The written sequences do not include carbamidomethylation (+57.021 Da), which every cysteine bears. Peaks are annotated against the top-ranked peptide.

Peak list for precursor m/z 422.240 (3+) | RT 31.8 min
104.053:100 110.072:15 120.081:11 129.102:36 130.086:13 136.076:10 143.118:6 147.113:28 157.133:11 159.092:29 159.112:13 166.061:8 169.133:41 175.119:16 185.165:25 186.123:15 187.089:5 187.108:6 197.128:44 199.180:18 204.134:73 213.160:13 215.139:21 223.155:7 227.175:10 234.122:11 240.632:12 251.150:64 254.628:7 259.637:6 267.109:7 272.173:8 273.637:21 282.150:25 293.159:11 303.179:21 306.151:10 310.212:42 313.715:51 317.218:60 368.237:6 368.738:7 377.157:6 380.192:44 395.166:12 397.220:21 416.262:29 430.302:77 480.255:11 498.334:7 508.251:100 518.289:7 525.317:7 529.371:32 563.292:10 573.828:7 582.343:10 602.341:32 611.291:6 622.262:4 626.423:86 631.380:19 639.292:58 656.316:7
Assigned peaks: M immonium at 104.05, H immonium at 110.07, y1-18 at 129.10, y1-17 at 130.09, y1 at 147.11, y3(2+) at 159.11, int. PV-28 at 169.13, int. VL-28 at 185.17, y2-18 at 186.12, y2-17 at 187.11, int. PV at 197.13, int. LL-28 at 199.18, y2 at 204.13, int. VL at 213.16, a2 at 223.16, int. LL at 227.18, b2 at 251.15, b4(2+) at 254.63, int. HE at 267.11, int. PVL at 310.21, y6(2+) at 313.72, y3 at 317.22, int. HEQ-18 at 377.16, b3 at 380.19, int. HEQ at 395.17, y4 at 430.30, a4 at 480.26, b4 at 508.25, y5 at 529.37, b5-17 at 622.26, y6 at 626.42, b5 at 639.29
Ranking:
1) LHEQMPVLLGK: confident, 99%
Mods: none | Formula: C57H97N15O15S | Calculated monoisotopic mass: 1263.7009 Da | Intensity explained: 73% | Bonds covered: 9 of 10 | Observed mass: 1263.698 Da

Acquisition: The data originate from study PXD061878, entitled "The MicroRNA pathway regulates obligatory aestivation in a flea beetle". Taxon: Psylliodes chrysocephalus. Conditions of this sample: material: whole body, adult females (pool of 4). Proteolytic enzyme: trypsin. Instrument = Q Exactive; fragmentation = HCD.